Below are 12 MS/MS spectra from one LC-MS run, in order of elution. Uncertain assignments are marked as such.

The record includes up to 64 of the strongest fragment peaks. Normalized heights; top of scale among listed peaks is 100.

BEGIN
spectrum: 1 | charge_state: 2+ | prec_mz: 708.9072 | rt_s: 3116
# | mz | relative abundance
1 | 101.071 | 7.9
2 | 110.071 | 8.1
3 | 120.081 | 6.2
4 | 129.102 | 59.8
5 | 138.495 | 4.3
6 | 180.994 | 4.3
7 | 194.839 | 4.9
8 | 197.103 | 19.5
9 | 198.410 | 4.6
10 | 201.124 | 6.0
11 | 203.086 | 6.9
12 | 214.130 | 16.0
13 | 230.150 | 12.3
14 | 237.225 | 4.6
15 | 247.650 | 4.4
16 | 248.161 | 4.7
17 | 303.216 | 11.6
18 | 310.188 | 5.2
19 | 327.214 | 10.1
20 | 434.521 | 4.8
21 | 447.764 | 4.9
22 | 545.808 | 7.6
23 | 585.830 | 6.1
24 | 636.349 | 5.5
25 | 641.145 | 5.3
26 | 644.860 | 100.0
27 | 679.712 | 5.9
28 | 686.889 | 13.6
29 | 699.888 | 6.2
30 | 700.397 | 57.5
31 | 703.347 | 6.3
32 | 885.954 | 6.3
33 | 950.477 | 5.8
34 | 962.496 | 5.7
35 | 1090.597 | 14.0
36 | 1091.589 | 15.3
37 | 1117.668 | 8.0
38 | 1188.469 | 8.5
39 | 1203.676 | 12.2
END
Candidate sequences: {"GRIPVNTRFQTK": 0.90}
PTMs: none
Precursor mass error: +0.1 ppm
Identified fragments:
248.161	y2+
1090.597	y9+
545.808	y9++
1203.676	y10+
214.130	b2+
327.214	b3+
447.764	b8++
129.102	y1-H2O+
230.150	y2-H2O+
197.103	b2-NH3+
310.188	b3-NH3+
700.397	p-NH3++
101.071	immonium Q
120.081	immonium F

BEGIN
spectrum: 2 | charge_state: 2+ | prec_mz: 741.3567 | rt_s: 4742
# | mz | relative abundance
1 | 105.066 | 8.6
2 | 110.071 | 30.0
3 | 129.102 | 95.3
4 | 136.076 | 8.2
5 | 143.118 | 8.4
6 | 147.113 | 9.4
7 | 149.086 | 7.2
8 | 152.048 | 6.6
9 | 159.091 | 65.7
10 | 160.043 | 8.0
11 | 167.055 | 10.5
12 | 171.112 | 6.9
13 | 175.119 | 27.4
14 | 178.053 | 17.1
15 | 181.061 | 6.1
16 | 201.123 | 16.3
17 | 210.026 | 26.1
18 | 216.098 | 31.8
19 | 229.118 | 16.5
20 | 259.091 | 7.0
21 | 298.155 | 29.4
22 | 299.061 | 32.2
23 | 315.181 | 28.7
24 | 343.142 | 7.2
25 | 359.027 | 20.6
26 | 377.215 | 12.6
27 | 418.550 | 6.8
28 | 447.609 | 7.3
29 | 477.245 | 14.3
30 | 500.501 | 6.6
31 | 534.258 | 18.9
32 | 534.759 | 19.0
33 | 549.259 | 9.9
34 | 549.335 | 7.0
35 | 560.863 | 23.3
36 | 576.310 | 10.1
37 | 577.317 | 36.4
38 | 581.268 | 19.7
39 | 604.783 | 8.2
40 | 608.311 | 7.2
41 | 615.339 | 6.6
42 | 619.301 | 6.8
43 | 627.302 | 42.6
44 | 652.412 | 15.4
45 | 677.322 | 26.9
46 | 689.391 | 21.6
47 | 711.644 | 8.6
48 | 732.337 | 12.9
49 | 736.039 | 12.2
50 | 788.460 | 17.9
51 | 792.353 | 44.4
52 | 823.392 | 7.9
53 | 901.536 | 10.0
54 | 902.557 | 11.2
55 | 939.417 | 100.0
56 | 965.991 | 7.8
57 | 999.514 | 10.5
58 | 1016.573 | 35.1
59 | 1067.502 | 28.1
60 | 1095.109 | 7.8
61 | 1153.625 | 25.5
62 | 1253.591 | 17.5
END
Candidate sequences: {"VEWKFDQGDTTR": 0.99}
PTMs: none
Precursor mass error: +2.8 ppm
Identified fragments:
175.119	y1+
377.215	y3+
549.259	y5+
677.322	y6+
792.353	y7+
939.417	y8+
1067.502	y9+
534.258	y9++
1253.591	y10+
627.302	y10++
229.118	b2+
201.123	a2+
159.091	immonium W
534.759	y9++ isotope

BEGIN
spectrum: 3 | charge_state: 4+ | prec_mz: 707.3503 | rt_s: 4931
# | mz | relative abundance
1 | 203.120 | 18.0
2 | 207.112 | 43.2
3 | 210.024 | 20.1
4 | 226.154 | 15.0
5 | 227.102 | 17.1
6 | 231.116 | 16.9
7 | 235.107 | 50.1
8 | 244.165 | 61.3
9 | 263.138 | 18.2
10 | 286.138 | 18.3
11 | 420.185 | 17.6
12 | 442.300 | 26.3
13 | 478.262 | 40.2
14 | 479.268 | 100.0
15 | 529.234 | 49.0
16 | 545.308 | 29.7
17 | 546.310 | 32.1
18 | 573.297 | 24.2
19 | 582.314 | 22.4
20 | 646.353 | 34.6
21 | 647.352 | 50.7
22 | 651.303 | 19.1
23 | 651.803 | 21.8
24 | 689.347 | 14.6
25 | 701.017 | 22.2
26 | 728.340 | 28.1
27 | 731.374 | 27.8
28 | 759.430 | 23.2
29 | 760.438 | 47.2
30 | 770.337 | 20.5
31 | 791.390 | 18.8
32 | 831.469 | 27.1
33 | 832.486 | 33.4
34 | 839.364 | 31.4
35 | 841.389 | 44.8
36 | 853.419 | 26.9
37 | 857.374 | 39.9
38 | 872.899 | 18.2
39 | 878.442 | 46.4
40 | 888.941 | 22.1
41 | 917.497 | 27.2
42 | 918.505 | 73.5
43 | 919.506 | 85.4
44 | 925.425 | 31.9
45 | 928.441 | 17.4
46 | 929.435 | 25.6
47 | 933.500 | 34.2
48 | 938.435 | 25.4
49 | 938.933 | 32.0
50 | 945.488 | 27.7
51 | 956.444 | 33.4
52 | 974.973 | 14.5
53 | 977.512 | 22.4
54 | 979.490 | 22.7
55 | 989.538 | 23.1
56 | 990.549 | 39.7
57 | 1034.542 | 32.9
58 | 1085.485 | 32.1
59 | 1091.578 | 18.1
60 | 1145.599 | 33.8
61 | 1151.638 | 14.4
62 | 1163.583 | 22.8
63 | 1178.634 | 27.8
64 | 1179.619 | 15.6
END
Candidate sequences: {"KSRPNASGGAAC[+57.0215]SGPGPEPAVFC[+57.0215]EPVVK": 0.90}
PTMs: carbamidomethylation on C12 and carbamidomethylation on C23
Precursor mass error: +4.7 ppm
Identified fragments:
442.300	y4+
731.374	y6+
878.442	y7+
977.512	y8+
1145.599	y10+
651.303	b14++
728.340	b16++
841.389	b18++
925.425	b20++
974.973	b21++
651.803	b14++ isotope

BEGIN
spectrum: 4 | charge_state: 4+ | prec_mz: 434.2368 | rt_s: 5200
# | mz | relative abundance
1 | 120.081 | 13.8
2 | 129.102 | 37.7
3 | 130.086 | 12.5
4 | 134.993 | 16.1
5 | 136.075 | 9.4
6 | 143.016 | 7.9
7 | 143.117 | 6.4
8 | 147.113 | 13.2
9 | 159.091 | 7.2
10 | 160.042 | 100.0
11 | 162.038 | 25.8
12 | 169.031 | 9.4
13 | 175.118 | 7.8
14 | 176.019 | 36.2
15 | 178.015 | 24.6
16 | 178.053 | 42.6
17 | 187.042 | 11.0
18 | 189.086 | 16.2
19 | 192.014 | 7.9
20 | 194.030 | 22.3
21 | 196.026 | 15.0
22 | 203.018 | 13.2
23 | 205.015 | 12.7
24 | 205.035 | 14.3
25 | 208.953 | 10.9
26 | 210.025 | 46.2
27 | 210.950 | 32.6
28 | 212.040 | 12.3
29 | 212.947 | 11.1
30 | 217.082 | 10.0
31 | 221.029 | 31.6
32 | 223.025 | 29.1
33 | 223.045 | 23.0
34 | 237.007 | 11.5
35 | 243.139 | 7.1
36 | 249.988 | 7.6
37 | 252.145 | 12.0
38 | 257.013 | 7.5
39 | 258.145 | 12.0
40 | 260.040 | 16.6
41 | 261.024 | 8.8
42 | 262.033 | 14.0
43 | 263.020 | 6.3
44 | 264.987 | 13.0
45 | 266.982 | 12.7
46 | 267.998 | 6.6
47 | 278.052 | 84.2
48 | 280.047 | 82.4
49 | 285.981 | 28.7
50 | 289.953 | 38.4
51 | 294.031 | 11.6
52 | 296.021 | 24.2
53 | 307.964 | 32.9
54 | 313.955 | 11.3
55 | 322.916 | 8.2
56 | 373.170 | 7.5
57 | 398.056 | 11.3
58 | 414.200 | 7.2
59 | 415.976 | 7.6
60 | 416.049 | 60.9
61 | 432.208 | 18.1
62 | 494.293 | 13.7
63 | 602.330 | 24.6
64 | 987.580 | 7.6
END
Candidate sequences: {"SKDTVSEDTIRLIEK": 0.90}
PTMs: none
Precursor mass error: -1.5 ppm
Identified fragments:
147.113	y1+
987.580	y8+
494.293	y8++
602.330	y10++
432.208	b4+
129.102	y1-H2O+
130.086	y1-NH3+
258.145	y2-H2O+
414.200	b4-H2O+

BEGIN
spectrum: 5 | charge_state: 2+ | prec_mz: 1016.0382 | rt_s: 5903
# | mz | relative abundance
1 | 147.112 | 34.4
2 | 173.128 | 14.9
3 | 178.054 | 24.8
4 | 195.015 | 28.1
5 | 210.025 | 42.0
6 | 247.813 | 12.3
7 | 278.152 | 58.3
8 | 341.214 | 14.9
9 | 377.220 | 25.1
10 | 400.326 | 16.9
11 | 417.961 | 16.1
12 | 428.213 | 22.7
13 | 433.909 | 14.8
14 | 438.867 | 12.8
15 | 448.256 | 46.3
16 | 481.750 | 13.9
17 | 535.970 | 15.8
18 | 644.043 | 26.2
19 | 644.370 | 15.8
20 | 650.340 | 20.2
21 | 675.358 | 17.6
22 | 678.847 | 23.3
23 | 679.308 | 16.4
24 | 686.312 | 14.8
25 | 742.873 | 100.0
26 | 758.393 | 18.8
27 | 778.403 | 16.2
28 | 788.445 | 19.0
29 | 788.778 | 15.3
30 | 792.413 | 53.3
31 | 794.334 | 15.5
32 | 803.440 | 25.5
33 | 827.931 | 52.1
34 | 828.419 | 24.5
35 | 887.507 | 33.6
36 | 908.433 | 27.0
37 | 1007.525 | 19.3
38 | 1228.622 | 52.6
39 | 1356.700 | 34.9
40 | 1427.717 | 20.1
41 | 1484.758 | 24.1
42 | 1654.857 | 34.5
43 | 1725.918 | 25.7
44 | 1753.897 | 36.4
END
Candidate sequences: {"FGSQRVLVEPDAGAGVAVMK": 0.99}
PTMs: none
Precursor mass error: -0.0 ppm
Identified fragments:
147.112	y1+
278.152	y2+
377.220	y3+
448.256	y4+
803.440	y9+
675.358	b6+
788.445	b7+
887.507	b8+
1228.622	b11+
650.340	b12++
1356.700	b13+
678.847	b13++
1427.717	b14+
1484.758	b15+
742.873	b15++
792.413	b16++
1654.857	b17+
827.931	b17++
1753.897	b18+
1725.918	a18+
1007.525	p-NH3++

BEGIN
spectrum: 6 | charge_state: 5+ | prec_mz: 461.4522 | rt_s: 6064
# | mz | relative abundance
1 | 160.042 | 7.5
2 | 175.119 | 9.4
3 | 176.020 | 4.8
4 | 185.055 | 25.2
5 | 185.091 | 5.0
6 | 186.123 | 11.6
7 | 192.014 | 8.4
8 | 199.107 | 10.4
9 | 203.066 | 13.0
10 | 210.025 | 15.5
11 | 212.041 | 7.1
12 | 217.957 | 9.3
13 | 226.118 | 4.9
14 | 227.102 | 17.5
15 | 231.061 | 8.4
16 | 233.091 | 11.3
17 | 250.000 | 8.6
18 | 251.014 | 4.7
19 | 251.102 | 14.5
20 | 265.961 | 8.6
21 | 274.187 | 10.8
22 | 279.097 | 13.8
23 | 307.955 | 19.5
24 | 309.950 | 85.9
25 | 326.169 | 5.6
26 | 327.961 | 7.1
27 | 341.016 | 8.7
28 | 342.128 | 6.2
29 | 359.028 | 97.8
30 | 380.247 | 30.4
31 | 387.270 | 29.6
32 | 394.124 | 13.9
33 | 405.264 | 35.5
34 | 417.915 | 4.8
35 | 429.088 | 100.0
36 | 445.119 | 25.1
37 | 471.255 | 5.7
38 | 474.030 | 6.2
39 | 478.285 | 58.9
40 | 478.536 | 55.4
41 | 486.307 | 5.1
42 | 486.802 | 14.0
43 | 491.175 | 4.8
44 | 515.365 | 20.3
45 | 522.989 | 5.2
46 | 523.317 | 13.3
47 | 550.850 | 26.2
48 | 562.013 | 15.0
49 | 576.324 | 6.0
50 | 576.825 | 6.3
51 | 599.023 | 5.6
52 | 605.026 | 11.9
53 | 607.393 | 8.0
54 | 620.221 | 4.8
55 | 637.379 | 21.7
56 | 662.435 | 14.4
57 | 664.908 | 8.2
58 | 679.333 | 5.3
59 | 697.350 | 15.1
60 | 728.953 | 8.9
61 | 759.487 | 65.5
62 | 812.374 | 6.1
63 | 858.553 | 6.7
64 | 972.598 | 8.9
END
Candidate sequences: {"YDDPEVQKDIKNVPFKIVR": 0.99}
PTMs: none
Precursor mass error: -3.3 ppm
Identified fragments:
175.119	y1+
274.187	y2+
387.270	y3+
515.365	y4+
662.435	y5+
759.487	y6+
380.247	y6++
858.553	y7+
972.598	y8+
486.802	y8++
550.850	y9++
607.393	y10++
405.264	y10+++
664.908	y11++
728.953	y12++
486.307	y12+++
562.013	y14+++
605.026	y15+++
637.379	y16+++
279.097	b2+
394.124	b3+
491.175	b4+
620.221	b5+
478.285	y8-NH3++
251.102	a2+
199.107	internal-PE-CO
203.066	internal-DD-CO
227.102	internal-PE
231.061	internal-DD
326.169	internal-PEV
342.128	internal-DPE
471.255	internal-VQKD
697.350	internal-PEVQKD

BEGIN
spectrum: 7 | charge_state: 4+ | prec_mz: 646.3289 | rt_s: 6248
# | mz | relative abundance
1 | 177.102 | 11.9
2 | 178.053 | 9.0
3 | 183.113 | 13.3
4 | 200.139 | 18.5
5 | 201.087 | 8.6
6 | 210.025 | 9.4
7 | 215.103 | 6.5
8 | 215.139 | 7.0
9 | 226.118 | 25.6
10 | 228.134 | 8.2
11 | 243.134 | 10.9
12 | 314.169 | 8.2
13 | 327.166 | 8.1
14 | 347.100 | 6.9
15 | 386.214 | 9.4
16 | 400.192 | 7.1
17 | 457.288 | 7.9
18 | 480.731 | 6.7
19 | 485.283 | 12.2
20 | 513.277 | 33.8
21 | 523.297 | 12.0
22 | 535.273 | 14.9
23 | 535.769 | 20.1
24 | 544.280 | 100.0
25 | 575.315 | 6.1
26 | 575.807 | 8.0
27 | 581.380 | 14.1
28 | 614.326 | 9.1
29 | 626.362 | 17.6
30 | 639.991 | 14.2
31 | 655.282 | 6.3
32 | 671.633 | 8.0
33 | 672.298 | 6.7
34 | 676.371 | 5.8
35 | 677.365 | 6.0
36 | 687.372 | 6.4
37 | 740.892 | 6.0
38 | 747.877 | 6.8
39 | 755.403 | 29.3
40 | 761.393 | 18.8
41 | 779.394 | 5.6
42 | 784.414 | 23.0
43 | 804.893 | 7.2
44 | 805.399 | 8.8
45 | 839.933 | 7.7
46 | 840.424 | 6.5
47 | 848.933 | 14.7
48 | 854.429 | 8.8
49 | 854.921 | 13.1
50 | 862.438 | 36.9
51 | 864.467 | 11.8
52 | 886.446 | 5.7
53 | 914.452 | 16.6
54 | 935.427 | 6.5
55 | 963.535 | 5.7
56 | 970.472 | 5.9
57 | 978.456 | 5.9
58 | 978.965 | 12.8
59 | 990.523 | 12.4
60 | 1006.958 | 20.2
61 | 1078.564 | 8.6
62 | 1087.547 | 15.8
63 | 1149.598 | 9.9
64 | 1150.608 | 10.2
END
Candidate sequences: {"RGDALIEMESEQDVQKALEKHR": 0.90}
PTMs: none
Precursor mass error: -2.1 ppm
Identified fragments:
228.134	y5+++
676.371	y11++
740.892	y12++
784.414	y13++
848.933	y14++
914.452	y15++
978.965	y16++
400.192	b4+
513.277	b5+
626.362	b6+
755.403	b7+
886.446	b8+
839.933	y14-H2O++
840.424	y14-NH3++
970.472	y16-NH3++
485.283	a5+
314.169	internal-ALE

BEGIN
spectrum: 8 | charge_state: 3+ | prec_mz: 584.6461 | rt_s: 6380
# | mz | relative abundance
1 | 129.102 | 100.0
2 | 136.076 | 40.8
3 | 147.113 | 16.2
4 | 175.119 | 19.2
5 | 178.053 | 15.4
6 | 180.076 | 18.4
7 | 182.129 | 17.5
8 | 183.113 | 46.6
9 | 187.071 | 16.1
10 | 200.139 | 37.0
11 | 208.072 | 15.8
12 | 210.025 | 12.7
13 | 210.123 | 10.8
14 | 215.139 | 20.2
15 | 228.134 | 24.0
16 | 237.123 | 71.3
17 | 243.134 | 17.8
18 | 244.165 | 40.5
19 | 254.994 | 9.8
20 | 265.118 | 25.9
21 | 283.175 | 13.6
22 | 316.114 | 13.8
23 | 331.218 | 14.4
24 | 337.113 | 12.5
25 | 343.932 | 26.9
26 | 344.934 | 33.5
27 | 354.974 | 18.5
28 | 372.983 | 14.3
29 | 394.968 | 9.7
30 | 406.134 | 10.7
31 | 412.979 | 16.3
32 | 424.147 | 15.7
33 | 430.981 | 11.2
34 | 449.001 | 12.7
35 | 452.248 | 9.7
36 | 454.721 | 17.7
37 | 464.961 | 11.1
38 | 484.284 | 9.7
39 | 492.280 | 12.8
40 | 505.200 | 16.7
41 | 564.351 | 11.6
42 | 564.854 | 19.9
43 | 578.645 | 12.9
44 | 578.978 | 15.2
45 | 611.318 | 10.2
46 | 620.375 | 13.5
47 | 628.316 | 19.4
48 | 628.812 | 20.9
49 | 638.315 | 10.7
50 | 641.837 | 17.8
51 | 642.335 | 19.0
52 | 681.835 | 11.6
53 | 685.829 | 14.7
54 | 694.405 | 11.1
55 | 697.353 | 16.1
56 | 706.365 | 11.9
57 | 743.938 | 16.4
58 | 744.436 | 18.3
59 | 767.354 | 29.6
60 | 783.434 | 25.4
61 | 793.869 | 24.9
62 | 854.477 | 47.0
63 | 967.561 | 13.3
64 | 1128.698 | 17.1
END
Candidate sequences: {"QVLEGEEIAYKFTPK": 0.99}
PTMs: none
Precursor mass error: +1.3 ppm
Identified fragments:
147.113	y1+
244.165	y2+
492.280	y4+
620.375	y5+
783.434	y6+
854.477	y7+
967.561	y8+
484.284	y8++
641.837	y11++
706.365	y12++
228.134	b2+
129.102	y1-H2O+
697.353	y12-H2O++
210.123	b2-H2O+
452.248	b4-H2O+
638.315	b6-H2O+
767.354	b7-H2O+
200.139	a2+
578.645	p-H2O+++
316.114	internal-EGE
136.076	immonium Y
578.978	p-H2O+++ isotope
642.335	y11++ isotope

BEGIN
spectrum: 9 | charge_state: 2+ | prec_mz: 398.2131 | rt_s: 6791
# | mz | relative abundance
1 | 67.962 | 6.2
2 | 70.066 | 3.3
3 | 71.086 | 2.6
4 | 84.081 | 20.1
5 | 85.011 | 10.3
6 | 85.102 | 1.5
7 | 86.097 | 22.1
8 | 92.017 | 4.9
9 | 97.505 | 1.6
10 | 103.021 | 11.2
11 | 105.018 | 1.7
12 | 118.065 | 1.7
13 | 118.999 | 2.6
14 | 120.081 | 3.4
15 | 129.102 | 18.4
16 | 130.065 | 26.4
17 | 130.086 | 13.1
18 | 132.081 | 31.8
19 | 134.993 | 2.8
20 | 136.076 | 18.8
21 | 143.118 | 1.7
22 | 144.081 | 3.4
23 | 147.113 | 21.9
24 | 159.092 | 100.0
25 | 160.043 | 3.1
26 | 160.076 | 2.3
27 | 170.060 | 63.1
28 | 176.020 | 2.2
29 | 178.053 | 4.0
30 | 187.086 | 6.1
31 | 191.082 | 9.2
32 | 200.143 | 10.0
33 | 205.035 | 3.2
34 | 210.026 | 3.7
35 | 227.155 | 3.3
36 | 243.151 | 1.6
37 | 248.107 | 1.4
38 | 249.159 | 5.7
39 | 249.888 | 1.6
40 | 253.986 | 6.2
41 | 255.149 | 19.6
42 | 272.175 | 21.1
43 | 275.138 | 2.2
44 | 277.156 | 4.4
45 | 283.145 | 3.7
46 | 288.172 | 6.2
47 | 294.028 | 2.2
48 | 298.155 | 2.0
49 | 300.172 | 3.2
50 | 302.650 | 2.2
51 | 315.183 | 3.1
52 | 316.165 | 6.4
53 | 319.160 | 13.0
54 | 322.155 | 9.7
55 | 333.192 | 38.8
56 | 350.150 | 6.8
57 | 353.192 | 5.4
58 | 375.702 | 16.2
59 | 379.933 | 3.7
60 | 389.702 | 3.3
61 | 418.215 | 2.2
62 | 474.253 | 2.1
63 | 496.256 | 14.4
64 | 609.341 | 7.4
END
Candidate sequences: {"KGNAFMK": 0.70}
Identified fragments:
147.113	y1+
496.256	y4+
300.172	b3+
129.102	y1-H2O+
130.086	y1-NH3+
283.145	b3-NH3+
353.192	b4-H2O+
272.175	a3+
389.702	p-NH3++
84.081	immonium K-NH3
120.081	immonium F

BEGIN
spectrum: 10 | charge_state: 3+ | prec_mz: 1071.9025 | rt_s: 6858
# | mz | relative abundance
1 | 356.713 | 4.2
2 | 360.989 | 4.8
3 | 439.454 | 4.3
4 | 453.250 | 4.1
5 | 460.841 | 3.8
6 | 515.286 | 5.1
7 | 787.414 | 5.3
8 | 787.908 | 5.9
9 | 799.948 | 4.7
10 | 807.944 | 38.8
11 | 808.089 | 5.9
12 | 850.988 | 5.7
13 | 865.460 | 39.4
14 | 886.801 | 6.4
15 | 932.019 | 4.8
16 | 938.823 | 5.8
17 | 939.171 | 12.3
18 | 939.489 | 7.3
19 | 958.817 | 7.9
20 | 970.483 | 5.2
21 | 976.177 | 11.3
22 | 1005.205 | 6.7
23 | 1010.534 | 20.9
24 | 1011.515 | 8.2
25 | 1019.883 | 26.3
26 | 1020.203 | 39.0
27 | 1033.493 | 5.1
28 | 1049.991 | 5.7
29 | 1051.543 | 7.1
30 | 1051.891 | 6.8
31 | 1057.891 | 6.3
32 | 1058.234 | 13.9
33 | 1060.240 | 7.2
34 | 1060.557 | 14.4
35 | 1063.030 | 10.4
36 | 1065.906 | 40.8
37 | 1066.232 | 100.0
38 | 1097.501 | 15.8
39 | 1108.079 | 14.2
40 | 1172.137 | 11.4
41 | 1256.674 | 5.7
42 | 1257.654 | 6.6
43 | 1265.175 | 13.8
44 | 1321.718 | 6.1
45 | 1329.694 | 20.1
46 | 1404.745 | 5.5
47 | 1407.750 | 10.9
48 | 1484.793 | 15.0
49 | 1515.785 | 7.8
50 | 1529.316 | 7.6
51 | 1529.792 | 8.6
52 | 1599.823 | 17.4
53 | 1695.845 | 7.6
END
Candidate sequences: {"ALSQGVESVKKEIDDSVLGQTGPYRRPQR": 0.90}
PTMs: none
Precursor mass error: -1.4 ppm
Identified fragments:
515.286	y8++
807.944	y14++
865.460	y15++
1108.079	y19++
1172.137	y20++
1265.175	y22++
1010.534	y27+++
1256.674	b12+
1484.793	b14+
1599.823	b15+
1329.694	b25++
1407.750	b26++
1065.906	p-H2O+++
1066.232	p-NH3+++

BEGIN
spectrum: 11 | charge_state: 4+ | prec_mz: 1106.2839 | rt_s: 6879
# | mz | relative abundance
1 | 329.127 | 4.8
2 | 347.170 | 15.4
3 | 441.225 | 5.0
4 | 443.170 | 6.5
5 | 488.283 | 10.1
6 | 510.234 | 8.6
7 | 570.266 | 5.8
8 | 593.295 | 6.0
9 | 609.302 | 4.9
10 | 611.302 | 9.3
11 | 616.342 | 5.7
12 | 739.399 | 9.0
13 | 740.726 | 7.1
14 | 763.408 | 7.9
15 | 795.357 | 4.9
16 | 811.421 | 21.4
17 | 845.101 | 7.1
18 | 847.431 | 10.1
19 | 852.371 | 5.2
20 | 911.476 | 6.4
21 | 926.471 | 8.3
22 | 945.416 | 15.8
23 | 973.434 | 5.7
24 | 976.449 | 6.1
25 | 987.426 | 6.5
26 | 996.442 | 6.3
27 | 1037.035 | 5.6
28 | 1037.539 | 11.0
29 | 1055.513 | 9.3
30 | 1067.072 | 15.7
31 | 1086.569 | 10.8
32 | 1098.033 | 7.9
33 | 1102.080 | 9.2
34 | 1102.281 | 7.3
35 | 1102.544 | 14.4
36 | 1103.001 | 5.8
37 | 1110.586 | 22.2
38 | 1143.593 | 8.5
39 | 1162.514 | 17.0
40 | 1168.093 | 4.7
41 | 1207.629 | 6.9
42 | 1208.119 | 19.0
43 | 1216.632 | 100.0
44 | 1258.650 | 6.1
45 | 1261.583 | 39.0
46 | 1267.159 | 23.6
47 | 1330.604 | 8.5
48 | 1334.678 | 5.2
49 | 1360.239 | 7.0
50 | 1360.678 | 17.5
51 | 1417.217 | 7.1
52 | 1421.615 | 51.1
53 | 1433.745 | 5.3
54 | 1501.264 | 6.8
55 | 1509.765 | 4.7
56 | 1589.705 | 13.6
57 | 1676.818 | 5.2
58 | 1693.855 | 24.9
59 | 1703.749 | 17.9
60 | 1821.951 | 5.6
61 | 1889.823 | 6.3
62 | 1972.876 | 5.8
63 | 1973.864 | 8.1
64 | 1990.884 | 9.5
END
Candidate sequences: {"AFQYVETHGEVC[+57.0215]PANWTPDSPTIKPSPAASKEYFQKVNQ": 0.99}
PTMs: carbamidomethylation on C12
Precursor mass error: +0.0 ppm
Identified fragments:
488.283	y4+
616.342	y5+
763.408	y6+
926.471	y7+
1055.513	y8+
1509.765	y13+
1693.855	y15+
847.431	y15++
1821.951	y16+
911.476	y16++
1067.072	y19++
1110.586	y20++
740.726	y20+++
1168.093	y21++
1216.632	y22++
811.421	y22+++
1267.159	y23++
845.101	y23+++
1417.217	y25++
1501.264	y27++
347.170	b3+
510.234	b4+
609.302	b5+
976.449	b8+
1162.514	b10+
1261.583	b11+
1421.615	b12+
1589.705	b14+
795.357	b14++
1703.749	b15+
852.371	b15++
1889.823	b16+
945.416	b16++
1990.884	b17+
1676.818	y15-NH3+
1102.080	y20-NH3++
1207.629	y22-H2O++
1208.119	y22-NH3++
1258.650	y23-NH3++
1972.876	b17-H2O+
1973.864	b17-NH3+
987.426	b17-NH3++
329.127	internal-C[+57.0215]PA
443.170	internal-C[+57.0215]PAN
570.266	internal-PANWT
611.302	internal-PDSPTI

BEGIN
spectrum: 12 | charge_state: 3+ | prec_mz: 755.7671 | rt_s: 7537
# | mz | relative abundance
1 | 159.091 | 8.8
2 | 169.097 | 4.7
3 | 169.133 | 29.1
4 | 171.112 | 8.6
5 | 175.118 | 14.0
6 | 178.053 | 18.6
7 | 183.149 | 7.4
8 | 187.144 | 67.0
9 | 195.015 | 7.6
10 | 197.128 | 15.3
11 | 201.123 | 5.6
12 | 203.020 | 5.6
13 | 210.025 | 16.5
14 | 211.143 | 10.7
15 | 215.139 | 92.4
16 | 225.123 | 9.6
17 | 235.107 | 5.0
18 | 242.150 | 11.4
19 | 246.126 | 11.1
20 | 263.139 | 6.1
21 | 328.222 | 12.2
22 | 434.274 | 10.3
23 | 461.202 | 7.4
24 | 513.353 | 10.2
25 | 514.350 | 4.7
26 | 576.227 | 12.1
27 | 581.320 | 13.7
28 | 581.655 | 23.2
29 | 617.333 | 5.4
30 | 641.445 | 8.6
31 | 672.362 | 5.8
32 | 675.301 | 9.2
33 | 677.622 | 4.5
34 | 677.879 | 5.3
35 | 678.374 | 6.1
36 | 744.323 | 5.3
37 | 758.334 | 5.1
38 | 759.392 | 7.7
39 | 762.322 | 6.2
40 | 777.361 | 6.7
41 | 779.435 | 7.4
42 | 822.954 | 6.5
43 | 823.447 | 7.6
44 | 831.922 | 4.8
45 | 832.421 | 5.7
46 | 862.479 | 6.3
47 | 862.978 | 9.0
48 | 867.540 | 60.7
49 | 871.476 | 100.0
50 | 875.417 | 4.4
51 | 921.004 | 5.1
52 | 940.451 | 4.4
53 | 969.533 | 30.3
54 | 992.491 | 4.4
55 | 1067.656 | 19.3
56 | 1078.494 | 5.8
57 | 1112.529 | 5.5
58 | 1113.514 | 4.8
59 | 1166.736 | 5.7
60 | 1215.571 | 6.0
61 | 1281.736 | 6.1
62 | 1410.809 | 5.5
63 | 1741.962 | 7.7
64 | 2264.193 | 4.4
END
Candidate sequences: {"TLLPVPSFEDVSIPEKPKLR": 0.99}
PTMs: none
Precursor mass error: +0.6 ppm
Identified fragments:
175.118	y1+
513.353	y4+
641.445	y5+
867.540	y7+
434.274	y7++
1067.656	y9+
1166.736	y10+
1281.736	y11+
1410.809	y12+
779.435	y13++
822.954	y14++
1741.962	y15+
871.476	y15++
921.004	y16++
969.533	y17++
215.139	b2+
328.222	b3+
862.479	y15-H2O++
197.128	b2-H2O+
187.144	a2+
183.149	internal-LP-CO
201.123	internal-SI
211.143	internal-LP
235.107	internal-SF
461.202	internal-PSFE
576.227	internal-PSFED
675.301	internal-PSFEDV
862.978	y15-H2O++ isotope

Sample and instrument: Species listed for the study: Homo sapiens and Mus musculus. Enzymatic digestion was performed using trypsin. Data acquired on Q Exactive.